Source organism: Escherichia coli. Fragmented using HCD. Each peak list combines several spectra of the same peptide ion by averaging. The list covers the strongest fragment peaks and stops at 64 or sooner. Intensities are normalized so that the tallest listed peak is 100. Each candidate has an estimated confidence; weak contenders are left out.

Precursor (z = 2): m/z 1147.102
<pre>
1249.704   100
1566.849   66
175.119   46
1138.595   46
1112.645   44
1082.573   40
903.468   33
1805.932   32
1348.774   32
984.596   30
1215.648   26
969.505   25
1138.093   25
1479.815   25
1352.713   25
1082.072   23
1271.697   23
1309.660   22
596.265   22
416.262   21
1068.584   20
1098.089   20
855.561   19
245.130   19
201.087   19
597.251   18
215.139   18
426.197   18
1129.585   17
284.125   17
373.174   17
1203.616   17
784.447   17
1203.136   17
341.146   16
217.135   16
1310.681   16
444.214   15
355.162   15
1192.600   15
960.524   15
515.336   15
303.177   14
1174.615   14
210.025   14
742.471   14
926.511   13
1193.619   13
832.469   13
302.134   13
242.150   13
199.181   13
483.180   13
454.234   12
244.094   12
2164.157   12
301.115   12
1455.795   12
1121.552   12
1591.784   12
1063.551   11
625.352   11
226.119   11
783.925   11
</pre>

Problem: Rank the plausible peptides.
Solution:
1) EALENGISMVHQELNLVLQR | very high, 99%

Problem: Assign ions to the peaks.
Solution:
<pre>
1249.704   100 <y10>
1566.849   66 <y13>
175.119   46 <y1>
1138.595   46 <parent-NH3++>
1112.645   44 <y9>
1082.573   40 <y19++>
903.468   33 <?>
1805.932   32 <?>
1348.774   32 <y11>
984.596   30 <y8>
1215.648   26 <?>
969.505   25 <?>
1138.093   25 <parent-H2O++>
1479.815   25 <y12>
1352.713   25 <?>
1082.072   23 <?>
1271.697   23 <?>
1309.660   22 <?>
596.265   22 <b6-H2O>
416.262   21 <y3>
1068.584   20 <?>
1098.089   20 <?>
855.561   19 <?>
245.130   19 <?>
201.087   19 <b2>
597.251   18 <b6-NH3>
215.139   18 <?>
426.197   18 <?>
1129.585   17 <?>
284.125   17 <?>
373.174   17 <?>
1203.616   17 <?>
784.447   17 <?>
1203.136   17 <?>
341.146   16 <?>
217.135   16 <?>
1310.681   16 <?>
444.214   15 <?>
355.162   15 <?>
1192.600   15 <?>
960.524   15 <?>
515.336   15 <y4>
303.177   14 <y2>
1174.615   14 <?>
210.025   14 <?>
742.471   14 <y6>
926.511   13 <?>
1193.619   13 <?>
832.469   13 <?>
302.134   13 <?>
242.150   13 <internal LQ>
199.181   13 <?>
483.180   13 <?>
454.234   12 <?>
244.094   12 <internal EN>
2164.157   12 <y19>
301.115   12 <internal ENG>
1455.795   12 <?>
1121.552   12 <?>
1591.784   12 <?>
1063.551   11 <?>
625.352   11 <y10++>
226.119   11 <?>
783.925   11 <y13++>
</pre>

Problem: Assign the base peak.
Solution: m/z 1249.704 is identified as y10, representing the last 10 residues (HQELNLVLQR), charge 1+.

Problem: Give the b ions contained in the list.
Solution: b2.

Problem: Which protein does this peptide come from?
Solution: Galactose/methyl galactoside import ATP-binding protein MglA (mglA, P0AAG8), residues 84 to 103.